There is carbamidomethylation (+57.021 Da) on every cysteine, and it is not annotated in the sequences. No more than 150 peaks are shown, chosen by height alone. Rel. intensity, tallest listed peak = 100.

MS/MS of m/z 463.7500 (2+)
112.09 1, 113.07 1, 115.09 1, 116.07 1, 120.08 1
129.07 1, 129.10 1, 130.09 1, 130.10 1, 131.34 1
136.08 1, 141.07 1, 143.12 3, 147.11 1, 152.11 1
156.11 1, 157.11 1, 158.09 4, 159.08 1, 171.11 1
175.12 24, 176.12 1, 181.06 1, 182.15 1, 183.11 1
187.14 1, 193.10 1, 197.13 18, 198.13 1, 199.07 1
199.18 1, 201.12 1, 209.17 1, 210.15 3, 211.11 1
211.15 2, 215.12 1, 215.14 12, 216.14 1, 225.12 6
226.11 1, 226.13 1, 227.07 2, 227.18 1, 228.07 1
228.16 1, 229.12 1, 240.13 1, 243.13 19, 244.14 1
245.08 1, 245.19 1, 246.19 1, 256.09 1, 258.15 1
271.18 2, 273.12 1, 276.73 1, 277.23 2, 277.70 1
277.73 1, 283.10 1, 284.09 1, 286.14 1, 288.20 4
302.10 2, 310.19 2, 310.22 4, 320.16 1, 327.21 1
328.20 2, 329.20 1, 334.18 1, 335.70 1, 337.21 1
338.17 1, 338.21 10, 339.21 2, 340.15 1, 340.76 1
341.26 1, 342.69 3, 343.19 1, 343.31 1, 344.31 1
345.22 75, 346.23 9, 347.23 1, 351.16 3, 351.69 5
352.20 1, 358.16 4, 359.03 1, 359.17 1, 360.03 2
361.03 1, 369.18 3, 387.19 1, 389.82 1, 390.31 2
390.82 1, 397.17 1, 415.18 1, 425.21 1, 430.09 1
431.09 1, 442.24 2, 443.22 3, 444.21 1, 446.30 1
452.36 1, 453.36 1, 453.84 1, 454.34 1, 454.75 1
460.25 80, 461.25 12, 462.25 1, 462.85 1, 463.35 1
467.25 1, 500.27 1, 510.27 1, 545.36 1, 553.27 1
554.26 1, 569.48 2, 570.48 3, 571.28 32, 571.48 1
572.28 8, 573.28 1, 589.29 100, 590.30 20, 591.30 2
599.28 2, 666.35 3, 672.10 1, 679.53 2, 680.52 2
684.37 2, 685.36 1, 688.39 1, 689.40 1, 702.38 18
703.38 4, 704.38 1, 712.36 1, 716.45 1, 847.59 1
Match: [-17.0265]-QLLEDGIR - 99%
Intensity explained: 87% | Protein match: WASH complex subunit 5 (WASHC5, Q12768) | Species: Homo sapiens | Order not shown by the fragments: Q1-L2
Peak labels:
mz,ion
112.09,Imm-R-NH3
143.12,internal GI-CO
157.11,y1-H2O
158.09,y1-NH3
171.11,internal GI
175.12,y1
176.12,y1 isotope
197.13,a2
198.13,a2 isotope
199.18,internal LL-CO
215.14,internal LE-CO
216.14,internal LE-CO isotope
225.12,b2
226.13,b2 isotope
227.07,internal ED-H2O
227.18,internal LL
228.07,internal ED-H2O isotope
243.13,internal LE
244.14,internal LE isotope
245.08,internal ED
271.18,y2-NH3
284.09,internal EDG-H2O
286.14,internal DGI
288.20,y2
302.10,internal EDG
327.21,y3-H2O
328.20,y3-NH3
329.20,y3-NH3 isotope
338.21,b3
339.21,b3 isotope
340.15,internal LED-H2O
342.69,y6-H2O^2+
343.19,y6-H2O^2+ isotope
345.22,y3
346.23,y3 isotope
347.23,y3 2nd isotope
351.69,y6^2+
352.20,y6^2+ isotope
358.16,internal LED
415.18,internal LEDG
442.24,y4-H2O
443.22,y4-NH3
454.75,p-H2O^2+
460.25,y4
461.25,y4 isotope
462.25,y4 2nd isotope
467.25,b4
571.28,y5-H2O
572.28,y5-H2O isotope
589.29,y5
590.30,y5 isotope
591.30,y5 2nd isotope
684.37,y6-H2O
685.36,y6-H2O isotope
702.38,y6
703.38,y6 isotope
704.38,y6 2nd isotope

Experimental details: The sample originates from Homo sapiens. Digestion of the proteins employed trypsin. Fragmentation | HCD.